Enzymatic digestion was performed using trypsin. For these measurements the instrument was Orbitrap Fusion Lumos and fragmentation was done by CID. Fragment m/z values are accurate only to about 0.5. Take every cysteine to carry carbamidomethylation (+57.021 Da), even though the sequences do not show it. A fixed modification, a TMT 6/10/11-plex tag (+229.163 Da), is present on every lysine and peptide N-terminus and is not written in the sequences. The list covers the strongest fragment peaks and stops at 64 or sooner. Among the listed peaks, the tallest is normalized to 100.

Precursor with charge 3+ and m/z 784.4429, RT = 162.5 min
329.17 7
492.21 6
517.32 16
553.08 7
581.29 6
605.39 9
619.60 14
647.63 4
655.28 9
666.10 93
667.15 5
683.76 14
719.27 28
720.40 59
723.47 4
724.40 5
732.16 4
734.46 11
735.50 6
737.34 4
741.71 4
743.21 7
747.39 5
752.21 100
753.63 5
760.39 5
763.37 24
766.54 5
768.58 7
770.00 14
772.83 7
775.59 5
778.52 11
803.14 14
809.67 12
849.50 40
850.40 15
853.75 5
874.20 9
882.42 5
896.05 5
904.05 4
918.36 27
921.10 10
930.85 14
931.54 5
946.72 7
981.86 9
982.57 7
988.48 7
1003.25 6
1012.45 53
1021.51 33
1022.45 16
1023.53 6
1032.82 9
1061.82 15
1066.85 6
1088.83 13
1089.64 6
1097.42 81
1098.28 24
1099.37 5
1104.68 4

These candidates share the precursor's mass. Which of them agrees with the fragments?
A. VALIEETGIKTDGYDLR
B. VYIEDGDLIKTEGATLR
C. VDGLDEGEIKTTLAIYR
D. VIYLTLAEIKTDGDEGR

B, VYIEDGDLIKTEGATLR.

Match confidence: very high, 99%
Assigned peaks:
y12^2+: 752.21
y10^2+: 666.10
y16^2+: 1012.45
b5: 849.50
b7: 1021.51
b12^2+: 918.36
y5: 517.32
b7 13C: 1022.45
b5 13C: 850.40
b10^2+: 803.14
y15^2+: 930.85
y13^2+: 809.67
b4: 734.46
prec-18^3+: 778.52
b15^2+: 1032.82
y14^2+: 874.20
b3: 605.39
b13^2+: 946.72
y8^2+: 553.08
b1: 329.17
b4 13C: 735.50
b2: 492.21
b11^2+: 853.75
y7: 747.39
y11^2+: 723.47
y8: 1104.68